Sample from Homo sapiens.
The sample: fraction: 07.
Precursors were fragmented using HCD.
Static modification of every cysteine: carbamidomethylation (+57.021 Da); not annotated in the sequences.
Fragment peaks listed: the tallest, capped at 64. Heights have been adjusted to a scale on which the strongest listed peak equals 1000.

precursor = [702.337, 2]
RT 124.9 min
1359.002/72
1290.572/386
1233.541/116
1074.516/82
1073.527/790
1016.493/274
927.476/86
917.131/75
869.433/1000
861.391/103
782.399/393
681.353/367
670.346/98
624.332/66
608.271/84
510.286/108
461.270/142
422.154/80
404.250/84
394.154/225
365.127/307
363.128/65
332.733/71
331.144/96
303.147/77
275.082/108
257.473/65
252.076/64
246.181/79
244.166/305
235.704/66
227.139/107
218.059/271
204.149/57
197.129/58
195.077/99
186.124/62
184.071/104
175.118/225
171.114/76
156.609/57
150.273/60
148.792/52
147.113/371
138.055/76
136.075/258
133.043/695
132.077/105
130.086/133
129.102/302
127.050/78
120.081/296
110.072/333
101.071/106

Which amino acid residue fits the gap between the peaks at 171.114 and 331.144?
Gap: 160.030 | Match: cysteine (C) with carbamidomethylation | Residue mass: 160.031

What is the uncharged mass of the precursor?
With 1.00728 as the proton mass, (m/z − 1.00728) × 2 = 1402.659 Da.

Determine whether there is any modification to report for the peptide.
Nope.

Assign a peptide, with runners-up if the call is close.
- IGCGFSTGYGSAVK [near certain, 99%]

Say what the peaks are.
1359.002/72 [?]
1290.572/386 [y13]
1233.541/116 [y12]
1074.516/82 [?]
1073.527/790 [y11]
1016.493/274 [y10]
927.476/86 [?]
917.131/75 [?]
869.433/1000 [y9]
861.391/103 [?]
782.399/393 [y8]
681.353/367 [y7]
670.346/98 [?]
624.332/66 [y6]
608.271/84 [y12-H2O++]
510.286/108 [?]
461.270/142 [y5]
422.154/80 [?]
404.250/84 [y4]
394.154/225 [?]
365.127/307 [internal-CGF]
363.128/65 [?]
332.733/71 [?]
331.144/96 [b3]
303.147/77 [a3]
275.082/108 [internal-GCG]
257.473/65 [?]
252.076/64 [?]
246.181/79 [y2]
244.166/305 [?]
235.704/66 [?]
227.139/107 [?]
218.059/271 [internal-GC]
204.149/57 [?]
197.129/58 [?]
195.077/99 [?]
186.124/62 [?]
184.071/104 [?]
175.118/225 [?]
171.114/76 [b2]
156.609/57 [?]
150.273/60 [?]
148.792/52 [?]
147.113/371 [y1]
138.055/76 [?]
136.075/258 [imm(Y)]
133.043/695 [imm(C(cam))]
132.077/105 [?]
130.086/133 [y1-NH3]
129.102/302 [y1-H2O]
127.050/78 [?]
120.081/296 [imm(F)]
110.072/333 [?]
101.071/106 [?]

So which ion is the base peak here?
Peak at m/z 869.433, assigned y9: the last 9 residues (STGYGSAVK), charge 1+.

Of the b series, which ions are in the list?
b2 and b3.